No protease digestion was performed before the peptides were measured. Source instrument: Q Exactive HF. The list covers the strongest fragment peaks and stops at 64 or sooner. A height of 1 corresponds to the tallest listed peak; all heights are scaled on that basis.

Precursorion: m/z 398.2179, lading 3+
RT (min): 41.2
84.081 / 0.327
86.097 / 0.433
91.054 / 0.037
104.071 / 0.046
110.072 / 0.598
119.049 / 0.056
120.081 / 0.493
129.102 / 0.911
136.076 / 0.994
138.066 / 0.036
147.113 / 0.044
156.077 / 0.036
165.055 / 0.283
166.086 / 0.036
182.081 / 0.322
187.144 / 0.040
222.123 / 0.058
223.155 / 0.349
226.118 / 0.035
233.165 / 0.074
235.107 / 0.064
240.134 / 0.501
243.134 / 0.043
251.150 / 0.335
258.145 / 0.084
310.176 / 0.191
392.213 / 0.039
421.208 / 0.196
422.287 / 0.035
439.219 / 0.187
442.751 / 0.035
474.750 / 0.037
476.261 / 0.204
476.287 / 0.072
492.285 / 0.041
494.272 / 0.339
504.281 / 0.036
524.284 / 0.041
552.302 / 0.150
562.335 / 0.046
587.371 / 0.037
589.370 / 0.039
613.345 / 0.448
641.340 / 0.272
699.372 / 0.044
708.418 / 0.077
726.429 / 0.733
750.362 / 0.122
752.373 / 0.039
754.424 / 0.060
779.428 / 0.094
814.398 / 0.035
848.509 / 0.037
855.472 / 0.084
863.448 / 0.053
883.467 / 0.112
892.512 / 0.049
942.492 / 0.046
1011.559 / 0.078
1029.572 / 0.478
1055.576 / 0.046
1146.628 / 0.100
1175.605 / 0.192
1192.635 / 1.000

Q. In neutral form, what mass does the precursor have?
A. By the relation M = (m/z − 1.00728) × 3, M is 1191.632 Da.

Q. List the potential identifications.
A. HIKDFIEKY
Probability correct: 99%

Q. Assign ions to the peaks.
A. imm K-NH3 at 84.081 | imm L/I at 86.097 | imm H at 110.072 | imm F at 120.081 | imm Y at 136.076 | y1 at 182.081 | a2 at 223.155 | internal EK-H2O at 240.134 | internal IE at 243.134 | b2 at 251.150 | internal EK at 258.145 | y2 at 310.176 | p-H2O^3+ at 392.213 | y3-H2O at 421.208 | y3 at 439.219 | b4-H2O at 476.261 | b4 at 494.272 | internal IKDF at 504.281 | y4 at 552.302 | a5 at 613.345 | b5 at 641.340 | y5 at 699.372 | a6 at 726.429 | b6 at 754.424 | y6 at 814.398 | a7 at 855.472 | b7 at 883.467 | y7 at 942.492 | b8 at 1011.559 | y8 at 1055.576 | p at 1192.635

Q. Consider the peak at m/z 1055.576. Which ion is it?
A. At m/z 1055.576: y8, corresponding to the last 8 residues (IKDFIEKY), charge 1+.

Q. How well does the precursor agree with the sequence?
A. With a calculated m/z of 398.2169, the error comes to +2.6 ppm.

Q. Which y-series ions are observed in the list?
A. y1, y2, y3, y4, y5, y6, y7 and y8.

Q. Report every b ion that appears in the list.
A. b2, b4, b5, b6, b7 and b8.